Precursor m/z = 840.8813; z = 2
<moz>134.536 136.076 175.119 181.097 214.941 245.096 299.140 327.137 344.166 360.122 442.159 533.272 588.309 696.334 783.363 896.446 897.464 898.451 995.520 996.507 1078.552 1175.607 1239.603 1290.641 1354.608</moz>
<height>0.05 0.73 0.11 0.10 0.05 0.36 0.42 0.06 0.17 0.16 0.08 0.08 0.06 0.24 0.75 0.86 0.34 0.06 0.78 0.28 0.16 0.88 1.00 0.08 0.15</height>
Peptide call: YYDPM(+15.99)VLSYQTER, probability 0.99
Mods: oxidation on M5
Backbone bonds with an ion: 8 of 12
Protein match: CCR4-NOT transcription complex subunit 1 (LOC113504324, A0A7E5WNX7)
Protein positions: 1536-1548
Peak labels:
136.076: Imm-Y
175.119: y1
245.096: PM(+15.99) internal
299.140: a2
327.137: b2
344.166: PM(+15.99)V internal
360.122: DPM(+15.99) internal
442.159: b3
533.272: y4
696.334: y5
783.363: y6
896.446: y7
995.520: y8
1078.552: y9-CH4SO
1175.607: y10-CH4SO
1239.603: y10
1290.641: y11-CH4SO
1354.608: y11

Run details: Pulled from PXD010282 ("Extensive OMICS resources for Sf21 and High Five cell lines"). Species in the dataset: Spodoptera frugiperda and Trichoplusia ni. Sample conditions: strain: High Five; material: cells; extract: tryptic peptides, high pH reversed-phase prefractionated; method: MaxQuant Andromeda peak list, HCD FTMS. The sample was digested using trypsin. Fragment m/z values are singly charged equivalents where a charge could be assigned, and as recorded otherwise.